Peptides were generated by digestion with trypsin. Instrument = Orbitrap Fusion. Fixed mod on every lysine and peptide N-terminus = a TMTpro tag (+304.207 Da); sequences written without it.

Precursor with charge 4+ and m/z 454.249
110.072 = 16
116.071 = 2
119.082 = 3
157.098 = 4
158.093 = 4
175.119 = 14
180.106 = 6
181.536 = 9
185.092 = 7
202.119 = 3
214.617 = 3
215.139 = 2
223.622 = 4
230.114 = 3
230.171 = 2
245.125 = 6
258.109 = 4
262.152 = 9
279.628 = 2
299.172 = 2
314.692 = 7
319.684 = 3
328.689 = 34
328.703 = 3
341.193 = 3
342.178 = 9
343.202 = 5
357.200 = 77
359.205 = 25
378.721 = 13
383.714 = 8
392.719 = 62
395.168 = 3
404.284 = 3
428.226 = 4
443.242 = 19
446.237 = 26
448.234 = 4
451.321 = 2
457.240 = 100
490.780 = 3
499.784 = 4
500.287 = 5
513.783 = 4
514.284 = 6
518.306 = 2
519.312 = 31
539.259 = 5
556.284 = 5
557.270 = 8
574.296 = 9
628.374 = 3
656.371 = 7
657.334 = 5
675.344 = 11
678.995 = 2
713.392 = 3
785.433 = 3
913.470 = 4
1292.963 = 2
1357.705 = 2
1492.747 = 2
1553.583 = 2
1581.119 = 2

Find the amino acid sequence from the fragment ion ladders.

Precursor (4+) at m/z 454.249: neutral mass 1812.967 Da.

y ladder, starting at 19.018 for water plus a proton, read from the C-terminus:
y1 175.119: +156.101 = R
y2 262.152: +87.033 = S
y3 359.205: +97.053 = P
y4 446.237: +87.032 = S
y5 574.296: +128.059 = Q
y6 675.344: +101.048 = T
Intact peptide (MH+) less the final y ion: 1138.63 = an unassigned stretch

b series, N-terminal end first, starting from the mass of a proton (1.007):
b1 404.284: +403.277 = V with the terminal +304.21
b2 519.312: +115.028 = D
b3 656.371: +137.059 = H
b4 713.392: +57.021 = G
b6 913.470: +200.078 = a gap, perhaps A + E, or C + P

Joining the ladders at b 913.470 and y 675.344: 226.17 = a gap consistent with L/I + L/I

So far the sequence reads VDHG{200.078}{226.17}TQSPSR, with masses in place of the unread parts.

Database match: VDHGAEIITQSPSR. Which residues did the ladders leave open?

200.078: AE, 200.080 by calculation
226.17: II, 226.168 by calculation
Calculated mass 1812.965 Da; observed 1812.967 Da.

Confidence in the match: secure
Interpreted peaks: 175.119 = y1 | 262.152 = y2 | 359.205 = y3 | 180.106 = y3^2 | 446.237 = y4 | 223.622 = y4^2 | 574.296 = y5 | 675.344 = y6 | 404.284 = b1 | 519.312 = b2 | 656.371 = b3 | 328.689 = b3^2 | 713.392 = b4 | 357.200 = b4^2 | 392.719 = b5^2 | 913.470 = b6 | 457.240 = b6^2 | 513.783 = b7^2 | 158.093 = y1-NH3 | 245.125 = y2-NH3 | 341.193 = y3-H2O | 342.178 = y3-NH3 | 428.226 = y4-H2O | 214.617 = y4-H2O^2 | 556.284 = y5-H2O | 557.270 = y5-NH3 | 657.334 = y6-H2O | 319.684 = b3-H2O^2 | 383.714 = b5-H2O^2 | 448.234 = b6-H2O^2 | 628.374 = a3 | 157.098 = int SP-CO | 185.092 = int SP | 202.119 = int TQ-CO | 215.139 = int IT | 230.114 = int TQ | 258.109 = int GAE | 395.168 = int HGAE | 110.072 = imm H